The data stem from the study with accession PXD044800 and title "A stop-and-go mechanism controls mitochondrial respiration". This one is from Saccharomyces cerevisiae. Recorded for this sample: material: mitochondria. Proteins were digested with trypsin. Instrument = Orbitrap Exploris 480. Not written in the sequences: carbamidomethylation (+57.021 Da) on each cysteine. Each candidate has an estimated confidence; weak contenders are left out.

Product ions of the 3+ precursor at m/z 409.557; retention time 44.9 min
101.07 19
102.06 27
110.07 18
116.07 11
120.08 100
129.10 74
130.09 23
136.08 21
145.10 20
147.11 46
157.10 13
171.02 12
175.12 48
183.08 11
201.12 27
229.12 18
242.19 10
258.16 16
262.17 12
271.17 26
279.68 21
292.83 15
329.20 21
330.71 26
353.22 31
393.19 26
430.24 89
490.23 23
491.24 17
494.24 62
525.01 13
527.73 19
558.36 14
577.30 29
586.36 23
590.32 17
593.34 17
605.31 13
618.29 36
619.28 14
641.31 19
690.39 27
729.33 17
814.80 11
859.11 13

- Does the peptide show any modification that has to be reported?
  Yes, namely oxidation on M9.

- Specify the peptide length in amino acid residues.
  Its length is 10 residues.

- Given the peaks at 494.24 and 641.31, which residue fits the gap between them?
  Peak-to-peak difference 147.07; matches phenylalanine (F), residue mass 147.07.

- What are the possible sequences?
  KKESLFTAM(+15.99)R
Reliability: confident, 99%

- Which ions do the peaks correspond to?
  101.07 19 n/a
102.06 27 E immonium
110.07 18 n/a
116.07 11 n/a
120.08 100 F immonium
129.10 74 b2(2+)
130.09 23 n/a
136.08 21 n/a
145.10 20 n/a
147.11 46 n/a
157.10 13 n/a
171.02 12 n/a
175.12 48 y1
183.08 11 n/a
201.12 27 n/a
229.12 18 n/a
242.19 10 n/a
258.16 16 y2-CH4SO
262.17 12 n/a
271.17 26 n/a
279.68 21 n/a
292.83 15 n/a
329.20 21 y3-CH4SO
330.71 26 n/a
353.22 31 n/a
393.19 26 y3
430.24 89 y4-CH4SO
490.23 23 n/a
491.24 17 n/a
494.24 62 y4
525.01 13 n/a
527.73 19 n/a
558.36 14 a5
577.30 29 n/a
586.36 23 b5
590.32 17 n/a
593.34 17 n/a
605.31 13 n/a
618.29 36 n/a
619.28 14 n/a
641.31 19 y5
690.39 27 n/a
729.33 17 n/a
814.80 11 n/a
859.11 13 n/a

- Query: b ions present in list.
  b2 and b5.

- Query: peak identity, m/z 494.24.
  The ion y4 accounts for m/z 494.24: the last 4 residues (TAMR), charge 1+.